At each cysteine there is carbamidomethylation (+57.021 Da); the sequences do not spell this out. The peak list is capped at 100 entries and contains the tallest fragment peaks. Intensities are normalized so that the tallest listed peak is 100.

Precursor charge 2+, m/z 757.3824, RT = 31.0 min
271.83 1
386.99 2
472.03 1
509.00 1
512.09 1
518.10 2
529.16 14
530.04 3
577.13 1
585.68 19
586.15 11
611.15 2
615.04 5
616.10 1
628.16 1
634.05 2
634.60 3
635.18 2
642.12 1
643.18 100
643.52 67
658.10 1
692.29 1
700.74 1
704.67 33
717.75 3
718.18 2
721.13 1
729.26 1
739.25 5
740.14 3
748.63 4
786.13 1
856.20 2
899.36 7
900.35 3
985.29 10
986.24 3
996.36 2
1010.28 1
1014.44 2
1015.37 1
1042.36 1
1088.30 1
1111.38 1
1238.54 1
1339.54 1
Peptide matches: {"LDDRDLQEGPVTR": "very strong"}
Molecular formula: C62H104N20O24; Calculated monoisotopic mass: 1512.7532 Da; Precursor error: -2.0 ppm; Share of listed intensity explained: 50%; Bond coverage: 6 of 12; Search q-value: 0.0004; Order taken from the database: L1-D2, R4-D5, L6-E8, P10-T12
Peaks accounted for:
529.16 → y(5)
530.04 → y(5)+i
585.68 → y(10)^2
615.04 → b(5)
616.10 → b(5)+i
643.18 → y(11)^2
899.36 → y(8)
900.35 → y(8)+i
985.29 → b(8)
986.24 → b(8)+i
1042.36 → b(9)
1339.54 → b(12)

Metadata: In terms of species, the sample is from Rhizobium cf. leguminosarum. Conditions of this sample: material: whole cell lysate; treatment: sulfoquinovose. Cleaved with trypsin. The peptide ions were fragmented by CID; the mass spectrometer was LTQ Orbitrap Elite. Fragment masses are of low resolution, good to about 0.5 m/z.